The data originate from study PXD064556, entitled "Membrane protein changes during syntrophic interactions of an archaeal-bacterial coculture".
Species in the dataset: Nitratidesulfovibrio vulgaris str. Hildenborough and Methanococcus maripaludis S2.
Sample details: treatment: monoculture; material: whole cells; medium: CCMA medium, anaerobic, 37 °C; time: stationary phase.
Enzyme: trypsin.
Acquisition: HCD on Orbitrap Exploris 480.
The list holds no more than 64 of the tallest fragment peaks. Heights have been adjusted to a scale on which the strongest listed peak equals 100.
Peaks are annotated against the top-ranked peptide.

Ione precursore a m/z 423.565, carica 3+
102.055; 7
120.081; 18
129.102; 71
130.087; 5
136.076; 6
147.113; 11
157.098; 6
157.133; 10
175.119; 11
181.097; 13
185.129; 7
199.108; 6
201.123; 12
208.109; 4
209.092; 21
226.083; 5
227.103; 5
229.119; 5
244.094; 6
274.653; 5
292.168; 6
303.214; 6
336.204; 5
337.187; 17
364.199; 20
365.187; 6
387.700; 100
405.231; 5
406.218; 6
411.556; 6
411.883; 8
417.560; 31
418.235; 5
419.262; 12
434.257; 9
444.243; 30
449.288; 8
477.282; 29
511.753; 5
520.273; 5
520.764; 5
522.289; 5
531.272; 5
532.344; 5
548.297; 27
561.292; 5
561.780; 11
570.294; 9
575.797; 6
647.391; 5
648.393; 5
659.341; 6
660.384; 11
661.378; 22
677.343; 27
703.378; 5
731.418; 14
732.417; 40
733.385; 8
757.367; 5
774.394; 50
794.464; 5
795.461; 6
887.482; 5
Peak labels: 175.12 y1; 303.21 y2; 434.26 y3; 548.30 y4; 274.65 y4 2+; 677.34 y5; 774.39 y6; 387.70 y6 2+; 887.48 y7; 444.24 y7 2+; 522.29 y9 2+; 531.27 y4-NH3; 757.37 y6-NH3; 208.11 b2-H2O; 209.09 b2-NH3; 364.20 b4-H2O; 365.19 b4-NH3; 477.28 b5-H2O; 703.38 b7-H2O; 417.56 precursor-H2O 3+; 129.10 int(GV-CO); 157.10 int(GV); 199.11 int(PE-CO); 226.08 int(EN-H2O); 227.10 int(PE); 244.09 int(EN); 102.06 immonium E
Candidates:
1. QPGVLPENMKR, confident
Modified residues: none
Intensity explained: 60%
Backbone bonds with an ion: 8 of 10
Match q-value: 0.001
Precursor neutral mass: 1267.673 Da
Stretches of unproven order: Q1-P2, G3-V4